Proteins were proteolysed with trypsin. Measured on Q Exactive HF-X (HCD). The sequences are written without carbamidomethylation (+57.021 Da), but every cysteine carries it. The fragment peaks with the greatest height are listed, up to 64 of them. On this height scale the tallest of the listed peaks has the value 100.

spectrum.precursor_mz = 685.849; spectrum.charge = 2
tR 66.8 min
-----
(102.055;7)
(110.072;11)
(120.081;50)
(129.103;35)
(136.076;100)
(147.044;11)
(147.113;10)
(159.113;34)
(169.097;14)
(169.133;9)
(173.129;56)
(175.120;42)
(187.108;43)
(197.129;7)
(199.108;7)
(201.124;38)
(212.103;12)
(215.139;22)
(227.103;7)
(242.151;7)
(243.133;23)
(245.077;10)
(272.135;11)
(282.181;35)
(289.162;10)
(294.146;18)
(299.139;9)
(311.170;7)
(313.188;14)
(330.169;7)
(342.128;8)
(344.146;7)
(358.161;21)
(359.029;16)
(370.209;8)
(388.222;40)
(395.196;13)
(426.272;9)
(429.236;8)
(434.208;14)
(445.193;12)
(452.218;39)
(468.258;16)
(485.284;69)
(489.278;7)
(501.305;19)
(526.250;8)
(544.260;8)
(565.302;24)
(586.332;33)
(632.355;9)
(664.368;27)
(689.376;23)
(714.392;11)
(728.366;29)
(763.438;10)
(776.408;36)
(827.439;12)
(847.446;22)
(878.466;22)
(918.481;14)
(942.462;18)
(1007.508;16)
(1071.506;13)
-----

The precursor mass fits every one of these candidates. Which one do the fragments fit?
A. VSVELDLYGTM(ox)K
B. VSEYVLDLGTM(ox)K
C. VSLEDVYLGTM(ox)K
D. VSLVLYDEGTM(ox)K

The answer is C. Matched fragment ions of the b and y series: 6 for A, 6 for B, 12 for C and 6 for D.

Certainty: high
Labelled peaks: [(147.113, "y1"), (294.146, "y2"), (395.196, "y3"), (452.218, "y4"), (565.302, "y5"), (728.366, "y6"), (827.439, "y7"), (942.462, "y8"), (1071.506, "y9"), (187.108, "b2"), (429.236, "b4"), (544.260, "b5"), (129.103, "y1-H2O"), (388.222, "y4-CH4SO"), (434.208, "y4-H2O"), (501.305, "y5-CH4SO"), (664.368, "y6-CH4SO"), (763.438, "y7-CH4SO"), (878.466, "y8-CH4SO"), (1007.508, "y9-CH4SO"), (169.097, "b2-H2O"), (282.181, "b3-H2O"), (526.250, "b5-H2O"), (159.113, "a2"), (330.169, "int. SLE"), (344.146, "int. EDV"), (358.161, "int. LED"), (445.193, "int. SLED"), (102.055, "Imm-E"), (136.076, "Imm-Y")]